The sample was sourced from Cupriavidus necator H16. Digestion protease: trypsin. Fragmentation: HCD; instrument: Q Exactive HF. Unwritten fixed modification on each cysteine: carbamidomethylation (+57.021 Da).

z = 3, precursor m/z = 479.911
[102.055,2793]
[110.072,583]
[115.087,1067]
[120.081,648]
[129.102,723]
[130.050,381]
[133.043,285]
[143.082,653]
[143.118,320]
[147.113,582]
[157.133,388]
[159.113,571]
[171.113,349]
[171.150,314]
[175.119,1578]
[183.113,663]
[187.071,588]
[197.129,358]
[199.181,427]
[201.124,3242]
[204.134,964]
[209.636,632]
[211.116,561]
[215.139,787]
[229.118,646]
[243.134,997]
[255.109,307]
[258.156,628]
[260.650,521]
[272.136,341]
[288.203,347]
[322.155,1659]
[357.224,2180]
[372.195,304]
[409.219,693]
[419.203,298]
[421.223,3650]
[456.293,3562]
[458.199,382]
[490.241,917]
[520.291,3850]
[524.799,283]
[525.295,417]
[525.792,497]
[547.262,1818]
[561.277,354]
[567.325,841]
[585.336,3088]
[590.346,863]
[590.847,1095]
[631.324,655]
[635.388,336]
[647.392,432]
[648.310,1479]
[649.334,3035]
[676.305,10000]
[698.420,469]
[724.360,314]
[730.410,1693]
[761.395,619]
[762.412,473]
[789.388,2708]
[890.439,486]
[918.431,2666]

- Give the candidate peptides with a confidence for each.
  {"DRFAGELEVVM(+15.99)R": "confident, 99%"}

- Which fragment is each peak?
  102.055 -> Imm-E, 120.081 -> Imm-F, 175.119 -> y1, 187.071 -> internal GE, 201.124 -> internal EV-CO, 211.116 -> y3²⁺, 215.139 -> internal EL-CO, 229.118 -> internal EV, 243.134 -> internal EL, 255.109 -> b2-NH3, 258.156 -> y2-CH4SO, 260.650 -> y4²⁺, 272.136 -> b2, 322.155 -> y2, 357.224 -> y3-CH4SO, 419.203 -> b3, 421.223 -> y3, 456.293 -> y4-CH4SO, 490.241 -> b4, 520.291 -> y4, 547.262 -> b5, 585.336 -> y5-CH4SO, 631.324 -> y5-H2O, 648.310 -> a6, 649.334 -> y5, 676.305 -> b6, 698.420 -> y6-CH4SO, 761.395 -> a7, 762.412 -> y6, 789.388 -> b7, 890.439 -> a8, 918.431 -> b8